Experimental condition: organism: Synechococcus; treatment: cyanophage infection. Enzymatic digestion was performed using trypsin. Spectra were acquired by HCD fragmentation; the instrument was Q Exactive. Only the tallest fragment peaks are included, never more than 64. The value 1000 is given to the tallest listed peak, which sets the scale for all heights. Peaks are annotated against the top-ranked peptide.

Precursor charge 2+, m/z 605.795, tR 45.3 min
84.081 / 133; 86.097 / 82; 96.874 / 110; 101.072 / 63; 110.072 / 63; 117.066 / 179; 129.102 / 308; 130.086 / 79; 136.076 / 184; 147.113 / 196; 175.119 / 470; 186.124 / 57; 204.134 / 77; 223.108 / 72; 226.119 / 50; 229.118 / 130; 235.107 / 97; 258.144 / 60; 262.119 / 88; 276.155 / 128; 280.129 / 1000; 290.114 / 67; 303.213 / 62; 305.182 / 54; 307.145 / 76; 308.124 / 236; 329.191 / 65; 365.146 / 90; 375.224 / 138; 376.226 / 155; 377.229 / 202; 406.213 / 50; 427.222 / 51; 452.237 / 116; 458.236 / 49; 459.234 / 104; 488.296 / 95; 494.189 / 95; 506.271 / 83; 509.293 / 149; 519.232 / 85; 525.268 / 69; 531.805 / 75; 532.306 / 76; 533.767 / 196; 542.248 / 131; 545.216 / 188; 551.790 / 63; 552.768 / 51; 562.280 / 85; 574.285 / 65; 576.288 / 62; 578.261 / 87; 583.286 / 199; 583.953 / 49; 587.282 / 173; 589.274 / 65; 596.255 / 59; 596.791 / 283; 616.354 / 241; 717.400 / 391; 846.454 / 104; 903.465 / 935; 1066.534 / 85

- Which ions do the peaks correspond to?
  y1 +R = 175.119, y2 +K = 303.213, y4 +GQ = 488.296, y6 +GA = 616.354, y7 +T = 717.400, y9 +GE = 903.465, y9^2 = 452.237, y10 +Y = 1066.534, y10^2 = 533.767, b2 +(cam)-SY = 308.124, b3 +G = 365.146, b4 +E = 494.189, b2-H2O = 290.114, a1 = 117.066, a2 = 280.129, parent-H2O^2 = 596.791, K-NH3 immonium = 84.081, Q immonium = 101.072, Y immonium = 136.076

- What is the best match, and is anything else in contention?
  (cam)-SYGETGAGQKR
Match confidence: 0.85

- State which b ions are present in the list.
  b2, b3 and b4.

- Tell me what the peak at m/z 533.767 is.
  What appears at m/z 533.767 is y10^2, namely the last 10 residues (YGETGAGQKR), charge 2+.

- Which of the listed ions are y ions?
  y1, y2, y4, y6, y7, y9 and y10.

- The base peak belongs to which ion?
  What appears at m/z 280.129 is a2, namely the first 2 residues (SY), charge 1+, minus CO.